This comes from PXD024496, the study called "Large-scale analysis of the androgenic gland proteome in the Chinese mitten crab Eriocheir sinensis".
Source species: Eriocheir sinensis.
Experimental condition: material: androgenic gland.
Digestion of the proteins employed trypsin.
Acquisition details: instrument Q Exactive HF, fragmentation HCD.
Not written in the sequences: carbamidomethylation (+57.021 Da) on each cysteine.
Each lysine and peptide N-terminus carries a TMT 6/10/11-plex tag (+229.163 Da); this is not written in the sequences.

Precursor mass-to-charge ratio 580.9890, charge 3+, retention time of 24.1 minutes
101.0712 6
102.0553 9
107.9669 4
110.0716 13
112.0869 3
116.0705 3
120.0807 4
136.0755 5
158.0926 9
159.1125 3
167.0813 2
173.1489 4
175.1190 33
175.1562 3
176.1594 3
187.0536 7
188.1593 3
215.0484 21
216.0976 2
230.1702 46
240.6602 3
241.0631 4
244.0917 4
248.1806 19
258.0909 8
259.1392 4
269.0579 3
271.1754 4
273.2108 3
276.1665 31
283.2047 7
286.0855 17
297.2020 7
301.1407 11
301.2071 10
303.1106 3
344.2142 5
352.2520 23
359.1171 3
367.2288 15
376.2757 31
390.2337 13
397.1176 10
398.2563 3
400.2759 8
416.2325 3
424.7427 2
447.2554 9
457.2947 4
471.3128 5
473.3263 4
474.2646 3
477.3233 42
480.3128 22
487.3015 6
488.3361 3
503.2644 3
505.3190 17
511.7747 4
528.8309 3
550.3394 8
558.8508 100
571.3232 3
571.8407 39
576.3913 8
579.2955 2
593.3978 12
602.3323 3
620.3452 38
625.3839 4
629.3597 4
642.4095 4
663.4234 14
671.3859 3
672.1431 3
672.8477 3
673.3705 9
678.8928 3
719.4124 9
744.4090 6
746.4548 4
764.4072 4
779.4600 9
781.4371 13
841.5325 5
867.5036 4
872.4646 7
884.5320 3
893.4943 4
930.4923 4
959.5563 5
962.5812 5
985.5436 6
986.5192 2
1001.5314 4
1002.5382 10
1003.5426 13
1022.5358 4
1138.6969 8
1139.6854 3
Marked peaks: y1 376.2757, y2 505.3190, y3 620.3452, y4 719.4124, b1 367.2288, b2 480.3128, b2^2+ 240.6602, b3 593.3978, b3^2+ 297.2020, b5 779.4600, b5^2+ 390.2337, b6^2+ 447.2554, b7^2+ 511.7747, y3-H2O 602.3323, b7-NH3^2+ 503.2644, int(N[Deamidated]NE) 359.1171, immonium E 102.0553, immonium H 110.0716, tag ion 230.1702
Match: HIIAN[Deamidated]NEVDEK
Confidence: almost certain
Modifications: deamidation on N5
Theoretical neutral mass: 1739.9460 Da
Precursor mass error: -0.5 ppm
Matched intensity: 28%
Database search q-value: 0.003
Protein: Histone H1 (A0A0K0Q063)